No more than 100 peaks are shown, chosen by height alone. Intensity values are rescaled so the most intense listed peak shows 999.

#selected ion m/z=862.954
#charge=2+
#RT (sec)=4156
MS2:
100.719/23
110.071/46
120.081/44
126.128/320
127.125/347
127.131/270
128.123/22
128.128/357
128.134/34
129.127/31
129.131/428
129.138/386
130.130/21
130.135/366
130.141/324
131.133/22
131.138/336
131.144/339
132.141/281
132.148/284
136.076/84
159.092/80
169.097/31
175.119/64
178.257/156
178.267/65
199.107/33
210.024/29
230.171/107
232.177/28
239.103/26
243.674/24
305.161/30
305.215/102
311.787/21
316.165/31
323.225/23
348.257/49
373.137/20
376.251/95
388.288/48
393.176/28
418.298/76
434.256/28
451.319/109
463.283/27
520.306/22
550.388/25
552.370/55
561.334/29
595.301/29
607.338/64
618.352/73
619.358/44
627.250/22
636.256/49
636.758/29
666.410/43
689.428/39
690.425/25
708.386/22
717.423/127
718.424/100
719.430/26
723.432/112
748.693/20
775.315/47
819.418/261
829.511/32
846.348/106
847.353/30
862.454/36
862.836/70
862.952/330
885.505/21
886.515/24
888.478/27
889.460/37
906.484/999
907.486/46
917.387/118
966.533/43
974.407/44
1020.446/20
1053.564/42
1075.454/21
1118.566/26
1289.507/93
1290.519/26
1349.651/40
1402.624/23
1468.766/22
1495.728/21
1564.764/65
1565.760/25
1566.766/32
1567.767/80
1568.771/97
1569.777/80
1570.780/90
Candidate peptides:
* (tmtpro)-ASGSPDPTISWFR 0.99
Modifications: a TMTpro tag on the N-terminus
Share of listed intensity explained: 67%
Backbone bonds with an ion: 8 of 12
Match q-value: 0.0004
Order not fixed by the main ion series: P5-D6, P7-T8, S10-F12
Explained peaks: 906.484 = y7, 129.131 = reporter ion, 129.138 = reporter ion, 130.135 = reporter ion, 128.128 = reporter ion, 127.125 = reporter ion, 131.144 = reporter ion, 131.138 = reporter ion, 862.952 = precursor 2+, 130.141 = reporter ion, 126.128 = reporter ion, 132.148 = reporter ion, 132.141 = reporter ion, 127.131 = reporter ion, 819.418 = b6, 305.215 = intact tag, 376.251 = b1, 159.092 = imm. W, 175.119 = y1, 607.338 = b4, 348.257 = a1, 907.486 = y7 isotope, 120.081 = imm. F, 1349.651 = y12, 889.460 = y7-NH3, 128.134 = reporter ion, 129.127 = reporter ion, 305.161 = y2-NH3, 595.301 = y4, 888.478 = y7-H2O, 463.283 = b2, 1118.566 = y9, 131.133 = reporter ion, 520.306 = b3, 128.123 = reporter ion, 708.386 = y5, 130.130 = reporter ion

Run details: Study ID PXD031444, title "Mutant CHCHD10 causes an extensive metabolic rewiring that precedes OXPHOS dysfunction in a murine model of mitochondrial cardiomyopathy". Derived from Mus musculus. Conditions of this sample: material: heart. Proteolysis: trypsin. The fragmentation method was HCD, and the measurements were made on Orbitrap Fusion Lumos.